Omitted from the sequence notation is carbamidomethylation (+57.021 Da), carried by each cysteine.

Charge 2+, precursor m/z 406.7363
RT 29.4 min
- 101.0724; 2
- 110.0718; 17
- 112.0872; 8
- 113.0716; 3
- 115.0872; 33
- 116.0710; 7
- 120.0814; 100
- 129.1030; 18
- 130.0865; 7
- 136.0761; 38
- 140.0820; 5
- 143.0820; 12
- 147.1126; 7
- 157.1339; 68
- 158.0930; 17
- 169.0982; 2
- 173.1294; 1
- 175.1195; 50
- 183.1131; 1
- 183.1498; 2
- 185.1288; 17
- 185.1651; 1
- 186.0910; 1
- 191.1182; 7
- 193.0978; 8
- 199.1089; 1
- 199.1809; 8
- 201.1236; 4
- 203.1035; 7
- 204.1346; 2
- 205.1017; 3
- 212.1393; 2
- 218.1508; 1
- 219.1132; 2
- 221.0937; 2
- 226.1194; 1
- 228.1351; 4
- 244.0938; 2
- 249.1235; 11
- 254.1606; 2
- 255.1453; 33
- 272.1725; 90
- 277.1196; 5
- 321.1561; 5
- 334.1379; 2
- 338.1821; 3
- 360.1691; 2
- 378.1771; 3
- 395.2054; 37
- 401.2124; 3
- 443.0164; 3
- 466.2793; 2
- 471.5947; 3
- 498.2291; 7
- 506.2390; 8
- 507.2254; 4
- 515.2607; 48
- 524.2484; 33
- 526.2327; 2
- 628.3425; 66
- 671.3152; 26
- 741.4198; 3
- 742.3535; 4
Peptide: ALINEPR
Chance of being right: 99%
Modifications: none
Molecular formula: C35H61N11O11
Calculated mass: 811.4552 Da
Cleavages seen: 6 of 6
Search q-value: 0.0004
Measured neutral mass: 811.458 Da
Annotated peaks: {"175.1195": "y1+", "272.1725": "y2+", "401.2124": "y3+", "515.2607": "y4+", "628.3425": "y5+", "741.4198": "y6+", "185.1288": "b2+", "158.0930": "y1-NH3+", "254.1606": "y2-H2O+", "255.1453": "y2-NH3+", "498.2291": "y4-NH3+", "157.1339": "a2+", "228.1351": "internal IN", "244.0938": "internal NE", "112.0872": "Imm-R-NH3"}
Probable co-eluting peptide: AAFEGYR/2 at m/z 407.20, with b2+ 143.0820, y2+ 338.1821, y3+ 395.2054, y4+ 524.2484, y5+ 671.3152, y6+ 742.3535

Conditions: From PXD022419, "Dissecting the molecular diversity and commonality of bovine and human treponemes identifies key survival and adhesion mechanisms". The sample: organism: Treponema sp. T19; material: cell pellet. Cleavage enzyme: trypsin. These spectra were measured on Q Exactive.